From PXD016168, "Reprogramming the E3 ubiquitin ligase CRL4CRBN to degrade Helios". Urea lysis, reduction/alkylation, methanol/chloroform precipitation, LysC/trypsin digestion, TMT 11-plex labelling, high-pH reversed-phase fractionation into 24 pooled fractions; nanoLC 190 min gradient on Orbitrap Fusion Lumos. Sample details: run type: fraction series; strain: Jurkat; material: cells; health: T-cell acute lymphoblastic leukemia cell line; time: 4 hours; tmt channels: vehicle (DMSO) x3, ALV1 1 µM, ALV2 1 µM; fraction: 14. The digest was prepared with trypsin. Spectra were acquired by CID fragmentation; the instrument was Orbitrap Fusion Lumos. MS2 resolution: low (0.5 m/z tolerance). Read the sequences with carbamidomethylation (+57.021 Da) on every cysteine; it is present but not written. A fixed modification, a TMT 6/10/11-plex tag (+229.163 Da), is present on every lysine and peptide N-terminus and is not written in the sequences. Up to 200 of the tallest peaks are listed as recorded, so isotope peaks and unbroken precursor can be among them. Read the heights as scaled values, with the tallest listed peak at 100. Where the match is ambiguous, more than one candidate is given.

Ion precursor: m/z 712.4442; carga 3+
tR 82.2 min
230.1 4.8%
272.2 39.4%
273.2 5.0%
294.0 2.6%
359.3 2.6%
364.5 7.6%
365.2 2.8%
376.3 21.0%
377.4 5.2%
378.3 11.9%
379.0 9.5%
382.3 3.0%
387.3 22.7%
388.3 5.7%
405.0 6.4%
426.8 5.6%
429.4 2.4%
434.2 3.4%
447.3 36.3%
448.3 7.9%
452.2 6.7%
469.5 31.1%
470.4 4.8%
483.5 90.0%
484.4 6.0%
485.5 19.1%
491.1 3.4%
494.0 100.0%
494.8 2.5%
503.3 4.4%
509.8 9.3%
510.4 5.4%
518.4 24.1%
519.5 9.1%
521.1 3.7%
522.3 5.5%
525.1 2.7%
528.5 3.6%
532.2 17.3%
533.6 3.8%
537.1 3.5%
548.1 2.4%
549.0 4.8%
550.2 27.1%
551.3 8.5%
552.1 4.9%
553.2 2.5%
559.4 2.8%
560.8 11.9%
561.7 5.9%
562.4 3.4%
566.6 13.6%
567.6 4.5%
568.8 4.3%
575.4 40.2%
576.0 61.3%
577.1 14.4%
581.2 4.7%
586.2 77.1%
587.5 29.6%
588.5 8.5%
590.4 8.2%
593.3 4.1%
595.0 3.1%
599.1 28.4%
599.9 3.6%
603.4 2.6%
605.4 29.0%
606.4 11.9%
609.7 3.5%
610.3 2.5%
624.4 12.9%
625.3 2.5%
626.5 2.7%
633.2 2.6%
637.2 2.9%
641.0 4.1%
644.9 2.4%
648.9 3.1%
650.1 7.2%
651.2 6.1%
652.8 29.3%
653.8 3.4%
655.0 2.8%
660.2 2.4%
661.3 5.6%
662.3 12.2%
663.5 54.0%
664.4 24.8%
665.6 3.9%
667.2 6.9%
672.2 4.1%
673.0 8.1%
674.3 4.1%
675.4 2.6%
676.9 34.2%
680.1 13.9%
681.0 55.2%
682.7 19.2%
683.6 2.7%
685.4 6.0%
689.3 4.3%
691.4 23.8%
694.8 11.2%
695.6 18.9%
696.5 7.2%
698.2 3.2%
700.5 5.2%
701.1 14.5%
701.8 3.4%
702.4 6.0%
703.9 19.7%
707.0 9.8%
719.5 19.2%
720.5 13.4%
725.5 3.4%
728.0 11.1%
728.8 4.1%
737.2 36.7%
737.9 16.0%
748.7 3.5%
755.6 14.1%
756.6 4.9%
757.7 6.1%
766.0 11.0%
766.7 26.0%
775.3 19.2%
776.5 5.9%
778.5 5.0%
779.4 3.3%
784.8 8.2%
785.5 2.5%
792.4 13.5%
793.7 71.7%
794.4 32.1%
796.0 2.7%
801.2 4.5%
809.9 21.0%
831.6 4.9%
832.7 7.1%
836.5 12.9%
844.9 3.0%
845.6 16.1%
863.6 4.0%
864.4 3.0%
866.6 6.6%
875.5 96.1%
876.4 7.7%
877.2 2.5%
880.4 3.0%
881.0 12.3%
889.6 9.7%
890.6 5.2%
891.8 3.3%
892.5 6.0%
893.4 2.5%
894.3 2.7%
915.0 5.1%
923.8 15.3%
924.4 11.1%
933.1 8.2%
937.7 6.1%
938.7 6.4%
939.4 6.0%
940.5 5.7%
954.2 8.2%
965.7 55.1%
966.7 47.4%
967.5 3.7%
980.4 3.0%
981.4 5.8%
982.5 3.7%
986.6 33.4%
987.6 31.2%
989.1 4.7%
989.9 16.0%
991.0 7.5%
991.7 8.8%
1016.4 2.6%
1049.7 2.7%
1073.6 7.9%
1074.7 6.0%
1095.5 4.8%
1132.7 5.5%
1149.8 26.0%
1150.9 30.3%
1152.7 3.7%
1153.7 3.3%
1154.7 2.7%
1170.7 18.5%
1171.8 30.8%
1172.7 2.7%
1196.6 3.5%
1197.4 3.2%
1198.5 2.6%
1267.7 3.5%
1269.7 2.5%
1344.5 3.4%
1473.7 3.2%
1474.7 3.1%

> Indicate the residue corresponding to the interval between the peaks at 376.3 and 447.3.
Subtraction gives 71.0, which matches the residue mass of alanine (A) (71.0).

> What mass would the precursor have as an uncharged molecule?
Taking the proton mass 1.00728 off the m/z and then multiplying by 3 gives 2134.311 Da.

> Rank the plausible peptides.
KPAPLPSPGLNSAAK - very high

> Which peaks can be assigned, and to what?
y1 +K = 376.3, y2 +A = 447.3, y3 +A = 518.4, y4 +S = 605.4, y5 +N = 719.5, y7 +GL = 889.6, y8 +P = 986.6, y8^2 = 494.0, y9 +S = 1073.6, y10 +P = 1170.7, y10^2 = 586.2, b1 +K = 587.5, b3 +PA = 755.6, b3^2 = 378.3, b5 +PL = 965.7, b5^2 = 483.5, b7 +PS = 1149.8, b7^2 = 575.4, b7-H2O^2 = 566.6, a1 = 559.4, b11^2 or y14-H2O^2 = 766.0, y1 iso1 = 377.4, y2 iso1 = 448.3, y3 iso1 = 519.5, b1 iso1 = 588.5, y4 iso1 = 606.4, b3 iso1 = 756.6, y7 iso1 = 890.6, y9 iso1 = 1074.7

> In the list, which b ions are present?
b1, b3, b5 and b7.

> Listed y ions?
y1, y2, y3, y4, y5, y7, y8, y9 and y10.